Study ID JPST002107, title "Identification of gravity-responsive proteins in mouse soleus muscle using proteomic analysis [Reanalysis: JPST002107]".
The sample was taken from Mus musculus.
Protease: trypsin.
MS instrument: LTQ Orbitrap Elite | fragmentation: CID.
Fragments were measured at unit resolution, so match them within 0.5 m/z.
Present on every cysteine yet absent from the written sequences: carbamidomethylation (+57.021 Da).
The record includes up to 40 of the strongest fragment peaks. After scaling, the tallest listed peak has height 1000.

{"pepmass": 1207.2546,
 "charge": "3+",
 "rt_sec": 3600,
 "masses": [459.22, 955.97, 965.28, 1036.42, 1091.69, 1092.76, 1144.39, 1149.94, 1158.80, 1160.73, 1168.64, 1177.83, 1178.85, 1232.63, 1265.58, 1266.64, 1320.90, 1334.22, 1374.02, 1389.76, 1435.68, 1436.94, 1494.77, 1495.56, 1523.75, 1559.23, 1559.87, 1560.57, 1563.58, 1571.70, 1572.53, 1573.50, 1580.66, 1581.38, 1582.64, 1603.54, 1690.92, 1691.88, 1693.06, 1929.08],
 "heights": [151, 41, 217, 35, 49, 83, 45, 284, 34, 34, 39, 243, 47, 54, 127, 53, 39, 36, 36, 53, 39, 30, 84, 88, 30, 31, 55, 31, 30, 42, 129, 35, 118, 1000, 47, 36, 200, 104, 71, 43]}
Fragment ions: 459.22 (y5), 965.28 (b17^2), 1036.42 (y19^2), 1091.69 (b10), 1092.76 (y20^2), 1149.94 (y31^3 or y21^2), 1168.64 (y11), 1177.83 (b21^2), 1265.58 (y12), 1266.64 (y12 iso1), 1320.90 (b12), 1435.68 (b13), 1559.23 (y28^2), 1580.66 (b28^2), 1690.92 (y16), 1691.88 (y16 iso1), 1929.08 (b17)
Proposed peptide: GDNQSPIELHTKDIKHDPSLQPWSASYDPGSAK with an M+1 precursor
Certainty: 0.85
Lower-ranked matches: something else (0.15)
Modifications: none; Formula: C158H240N44O54; Backbone bonds with an ion: 9 of 32; Species: Mus musculus; Order not shown by the fragments: G1-S5, P6-H10, T11-K12, K15-D17, P18-Q21, W23-D28, P29-K33